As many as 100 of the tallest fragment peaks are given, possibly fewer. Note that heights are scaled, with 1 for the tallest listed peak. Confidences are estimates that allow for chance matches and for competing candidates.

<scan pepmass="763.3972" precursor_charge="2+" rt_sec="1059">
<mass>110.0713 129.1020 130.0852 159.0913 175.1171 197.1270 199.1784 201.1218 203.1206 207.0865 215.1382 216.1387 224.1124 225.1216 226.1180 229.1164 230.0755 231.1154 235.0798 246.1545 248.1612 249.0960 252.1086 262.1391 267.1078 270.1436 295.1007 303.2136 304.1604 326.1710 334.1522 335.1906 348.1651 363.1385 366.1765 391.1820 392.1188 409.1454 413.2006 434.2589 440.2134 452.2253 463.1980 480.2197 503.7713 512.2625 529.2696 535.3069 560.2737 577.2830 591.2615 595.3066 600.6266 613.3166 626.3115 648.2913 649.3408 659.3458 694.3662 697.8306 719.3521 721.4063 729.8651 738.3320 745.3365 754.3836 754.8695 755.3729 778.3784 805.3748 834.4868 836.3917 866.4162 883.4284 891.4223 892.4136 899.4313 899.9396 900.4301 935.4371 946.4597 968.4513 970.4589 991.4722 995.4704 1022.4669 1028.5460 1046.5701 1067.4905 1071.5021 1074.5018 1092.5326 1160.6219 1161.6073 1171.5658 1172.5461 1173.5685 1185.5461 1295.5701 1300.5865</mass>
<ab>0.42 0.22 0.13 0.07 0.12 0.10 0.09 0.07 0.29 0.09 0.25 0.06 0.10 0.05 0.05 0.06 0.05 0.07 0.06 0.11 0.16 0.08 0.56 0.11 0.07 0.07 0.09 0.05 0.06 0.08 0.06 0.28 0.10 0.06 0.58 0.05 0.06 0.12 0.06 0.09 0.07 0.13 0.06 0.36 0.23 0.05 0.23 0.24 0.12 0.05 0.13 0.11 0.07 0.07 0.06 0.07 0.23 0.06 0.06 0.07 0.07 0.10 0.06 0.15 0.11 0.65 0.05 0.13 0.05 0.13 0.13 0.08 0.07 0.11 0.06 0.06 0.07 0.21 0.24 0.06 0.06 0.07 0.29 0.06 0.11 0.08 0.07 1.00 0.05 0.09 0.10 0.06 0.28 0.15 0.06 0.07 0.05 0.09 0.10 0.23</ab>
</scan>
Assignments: y2 (248.1612); y3 (335.1906); y4 (434.2589); y5 (535.3069); y7 (721.4063); y8 (834.4868); y10 (1046.5701); y11 (1160.6219); y12++ (649.3408); b2 (229.1164); b3 (366.1765); b4 (480.2197); b5 (577.2830); b7 (805.3748); b8 (892.4136); b9 (991.4722); b10 (1092.5326); y1-H2O (129.1020); y1-NH3 (130.0852); y10-H2O (1028.5460); b3-H2O (348.1651); b4-NH3 (463.1980); b10-H2O (1074.5018); b11-H2O (1173.5685); a2 (201.1218); a4 (452.2253); parent-H2O++ (754.3836); parent-NH3++ (754.8695); internal HN-CO (224.1124); internal EH-H2O (249.0960); internal HN (252.1086); internal EH (267.1078); internal PDL (326.1710); internal PDLS (413.2006); internal NPDL (440.2134); internal PDLSVT (613.3166); immonium H (110.0713)
Potential peptides:
  VEHNPDLSVTVSTK | 99%
Modified residues: none; Calculated mass: 1524.7784 Da; Error: +1.0 ppm; Share of listed intensity explained: 52%; Cleavages seen: 11 of 13; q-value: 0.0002; Residues whose order the peaks leave open: V1-E2, T13-K14

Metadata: Proteins were subjected to digestion with trypsin. The mass spectrometer used was Orbitrap Fusion Lumos, with HCD as the fragmentation method.